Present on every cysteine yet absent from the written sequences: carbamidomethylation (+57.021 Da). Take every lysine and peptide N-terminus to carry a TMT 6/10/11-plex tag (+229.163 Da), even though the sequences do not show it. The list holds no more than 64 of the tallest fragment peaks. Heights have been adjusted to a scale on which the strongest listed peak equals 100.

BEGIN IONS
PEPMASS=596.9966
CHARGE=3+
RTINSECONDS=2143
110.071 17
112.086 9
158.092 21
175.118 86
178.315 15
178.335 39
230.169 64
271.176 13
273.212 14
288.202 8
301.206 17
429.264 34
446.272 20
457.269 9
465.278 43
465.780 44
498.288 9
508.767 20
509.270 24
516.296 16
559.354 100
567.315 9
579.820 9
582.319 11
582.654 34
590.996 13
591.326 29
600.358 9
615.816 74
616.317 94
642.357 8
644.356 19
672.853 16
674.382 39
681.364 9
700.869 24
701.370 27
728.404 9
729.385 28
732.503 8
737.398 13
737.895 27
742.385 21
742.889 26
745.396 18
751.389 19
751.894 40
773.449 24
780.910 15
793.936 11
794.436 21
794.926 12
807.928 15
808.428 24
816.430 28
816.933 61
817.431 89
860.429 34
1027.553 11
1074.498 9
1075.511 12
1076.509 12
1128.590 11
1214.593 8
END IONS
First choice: AQSQTDRVDLGTLR
ID confidence: confident
Mods: only the fixed ones | Molecular formula: C71[13C]4H130N23[15N]O26 | Monoisotopic mass: 1787.9693 Da | Explained intensity: 63% | Cleavages seen: 13 of 13 | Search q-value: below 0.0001 | Measured neutral mass: 1787.968 Da
Peak identities: 559.354 y5, 616.317 b9++ M+1, 175.118 y1, 615.816 b9++, 230.169 tag ion, 465.780 y8++ M+1, 465.278 y8++, 674.382 y6, 860.429 b6, 429.264 b2, 701.370 b11++ M+1, 742.889 b12-H2O++ M+1, 509.270 b7++ M+1, 808.428 b13++ M+1, 700.869 b11++, 773.449 y7, 158.092 y1-NH3, 742.385 b12-H2O++, 446.272 y4, 508.767 b7++, 644.356 b4, 751.389 b12++, 745.396 b5, 301.206 b1, 516.296 b3, 807.928 b13++, 273.212 a1, 271.176 y2-NH3, 590.996 precursor-H2O+++, 1128.590 y10-NH3, 1027.553 y9-NH3, 112.086 imm(R-NH3), 498.288 b3-H2O, 288.202 y2

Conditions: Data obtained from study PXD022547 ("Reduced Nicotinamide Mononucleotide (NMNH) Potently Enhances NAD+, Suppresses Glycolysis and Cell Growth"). Sample: Homo sapiens. Sample details: material: cultured cells. The protease used was trypsin. The fragmentation method was HCD, and the measurements were made on Orbitrap Fusion Lumos.